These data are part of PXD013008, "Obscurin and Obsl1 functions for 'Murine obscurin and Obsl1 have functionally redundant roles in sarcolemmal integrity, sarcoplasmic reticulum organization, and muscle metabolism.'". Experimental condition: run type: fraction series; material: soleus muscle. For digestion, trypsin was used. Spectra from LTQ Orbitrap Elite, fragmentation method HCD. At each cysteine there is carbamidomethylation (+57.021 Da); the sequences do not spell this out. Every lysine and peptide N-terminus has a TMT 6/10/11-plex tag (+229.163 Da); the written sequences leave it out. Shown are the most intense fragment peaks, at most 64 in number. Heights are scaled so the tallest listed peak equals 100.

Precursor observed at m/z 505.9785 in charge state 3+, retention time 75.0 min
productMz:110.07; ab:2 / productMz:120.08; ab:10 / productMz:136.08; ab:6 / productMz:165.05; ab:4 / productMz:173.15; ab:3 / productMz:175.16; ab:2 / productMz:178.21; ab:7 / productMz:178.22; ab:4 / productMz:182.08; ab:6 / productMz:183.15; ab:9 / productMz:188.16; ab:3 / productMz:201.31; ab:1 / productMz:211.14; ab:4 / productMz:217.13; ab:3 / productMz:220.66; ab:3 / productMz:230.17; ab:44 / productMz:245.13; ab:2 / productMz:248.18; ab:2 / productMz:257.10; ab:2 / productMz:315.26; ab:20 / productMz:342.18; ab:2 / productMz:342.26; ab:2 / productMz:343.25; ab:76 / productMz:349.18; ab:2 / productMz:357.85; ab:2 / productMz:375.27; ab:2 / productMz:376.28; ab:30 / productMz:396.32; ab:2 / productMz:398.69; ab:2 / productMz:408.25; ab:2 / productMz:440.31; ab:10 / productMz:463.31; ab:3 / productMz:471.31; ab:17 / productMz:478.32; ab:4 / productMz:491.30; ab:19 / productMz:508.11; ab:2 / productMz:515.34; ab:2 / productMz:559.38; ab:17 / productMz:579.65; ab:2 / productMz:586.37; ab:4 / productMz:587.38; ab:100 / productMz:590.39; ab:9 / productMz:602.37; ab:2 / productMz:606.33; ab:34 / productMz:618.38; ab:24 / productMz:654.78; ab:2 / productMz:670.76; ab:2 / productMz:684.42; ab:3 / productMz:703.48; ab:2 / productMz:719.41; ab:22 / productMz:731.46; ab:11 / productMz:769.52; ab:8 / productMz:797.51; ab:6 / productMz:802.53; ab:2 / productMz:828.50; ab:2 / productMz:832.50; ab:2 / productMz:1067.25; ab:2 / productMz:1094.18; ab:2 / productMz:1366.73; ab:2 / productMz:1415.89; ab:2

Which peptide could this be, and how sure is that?
LPFPIIDDK - 99%

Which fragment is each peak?
b3 at 587.38, b1 at 343.25, cleaved tag at 230.17, y3 at 606.33, y1 at 376.28, y4 at 719.41, a1 at 315.26, y2 at 491.30, a3 at 559.38, b2 at 440.31, immonium F at 120.08, int. PI-CO at 183.15, a5 at 769.52, b5 at 797.51, int. PI at 211.14, b4 at 684.42, int. PF-CO at 217.13, int. PF at 245.13, y5 at 832.50, int. PFP at 342.18

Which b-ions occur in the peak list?
b1, b2, b3, b4 and b5.

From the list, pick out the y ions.
y1, y2, y3, y4 and y5.

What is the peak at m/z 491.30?
The ion at m/z 491.30 is y2, corresponding to the last 2 residues (DK), charge 1+.

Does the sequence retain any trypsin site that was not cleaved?
Missed cleavages: none.